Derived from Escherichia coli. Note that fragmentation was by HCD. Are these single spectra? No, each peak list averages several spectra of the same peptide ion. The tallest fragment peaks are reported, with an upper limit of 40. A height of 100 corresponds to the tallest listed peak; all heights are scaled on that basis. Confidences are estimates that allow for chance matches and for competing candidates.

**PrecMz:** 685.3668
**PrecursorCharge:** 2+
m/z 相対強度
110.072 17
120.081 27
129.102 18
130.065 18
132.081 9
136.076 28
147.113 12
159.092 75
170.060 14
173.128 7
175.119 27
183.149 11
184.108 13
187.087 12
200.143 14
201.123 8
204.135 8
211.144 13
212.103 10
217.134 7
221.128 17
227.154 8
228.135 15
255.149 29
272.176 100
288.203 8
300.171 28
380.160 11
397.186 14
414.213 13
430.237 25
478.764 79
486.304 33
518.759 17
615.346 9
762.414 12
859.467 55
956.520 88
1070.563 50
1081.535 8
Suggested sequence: WINPPFEPTIR
Probability correct: 99%
Competing matches: n/a
Formula: C66H96N16O16
Monoisotopic mass: 1368.7190 Da
Share of listed intensity explained: 72%
Backbone bonds with an ion: 8 of 10
Stretches of unproven order: W1-I2, P8-T9
Annotated peaks: 120.081 [immonium F] | 159.092 [immonium W] | 175.119 [y1] | 184.108 [internal-NP-CO] | 200.143 [internal-IN-CO] | 212.103 [internal-NP] | 228.135 [internal-IN] | 272.176 [a2] | 288.203 [y2] | 300.171 [b2] | 397.186 [b3-NH3] | 414.213 [b3] | 430.237 [y7^2] | 478.764 [y8^2] | 486.304 [y4] | 615.346 [y5] | 762.414 [y6] | 859.467 [y7] | 956.520 [y8] | 1070.563 [y9]